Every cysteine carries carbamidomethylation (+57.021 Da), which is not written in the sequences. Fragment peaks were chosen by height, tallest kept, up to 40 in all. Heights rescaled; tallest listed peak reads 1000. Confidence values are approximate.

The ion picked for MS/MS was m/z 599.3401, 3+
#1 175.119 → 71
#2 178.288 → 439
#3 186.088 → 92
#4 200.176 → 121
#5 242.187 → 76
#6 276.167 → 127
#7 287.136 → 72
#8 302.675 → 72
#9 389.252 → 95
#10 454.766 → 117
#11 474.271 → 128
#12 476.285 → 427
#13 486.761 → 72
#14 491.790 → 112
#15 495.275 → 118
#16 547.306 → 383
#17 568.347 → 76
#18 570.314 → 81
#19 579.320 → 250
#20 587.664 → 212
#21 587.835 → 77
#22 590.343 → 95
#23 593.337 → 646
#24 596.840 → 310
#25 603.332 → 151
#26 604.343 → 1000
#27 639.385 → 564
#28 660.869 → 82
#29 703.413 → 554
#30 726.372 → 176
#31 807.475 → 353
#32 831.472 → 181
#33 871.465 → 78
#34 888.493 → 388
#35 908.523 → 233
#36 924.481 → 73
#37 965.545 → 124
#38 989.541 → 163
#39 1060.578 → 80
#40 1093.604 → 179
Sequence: KPAVATAPATGQVQSLTR
ID confidence: high, 99%
Alternatives: none found
Formula: C77H134N24O25; Monoisotopic mass: 1794.9952 Da; Matched intensity: 83%; Cleavages seen: 12 of 17; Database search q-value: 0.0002; Protein match: Transcriptional repressor IclR (iclR, P16528); Location: 12-29; Taxon: Escherichia coli; Measured neutral mass: 1794.998 Da
Peaks accounted for: {"y1+": 175.119, "int(GQ)": 186.088, "y2+": 276.167, "int(TGQ)": 287.136, "y5++": 302.675, "y3+": 389.252, "b10++": 454.766, "b11-H2O++": 474.271, "y4+": 476.285, "y9-NH3++": 486.761, "y9++": 495.275, "b12++": 547.306, "b6+": 568.347, "y11-H2O++": 570.314, "y11++": 579.320, "b13-H2O++": 587.835, "parent-H2O+++": 593.337, "b13++": 596.840, "y5+": 604.343, "b7+": 639.385, "b14++": 660.869, "y6+": 703.413, "b9+": 807.475, "y7+": 831.472, "y8-NH3+": 871.465, "y8+": 888.493, "b10+": 908.523, "b11+": 965.545, "y9+": 989.541, "y10+": 1060.578, "b12+": 1093.604}

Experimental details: This one is from Escherichia coli. The sample: fraction: peptide SEC fraction 9. Digest: trypsin. Setup: Orbitrap Fusion Lumos, HCD.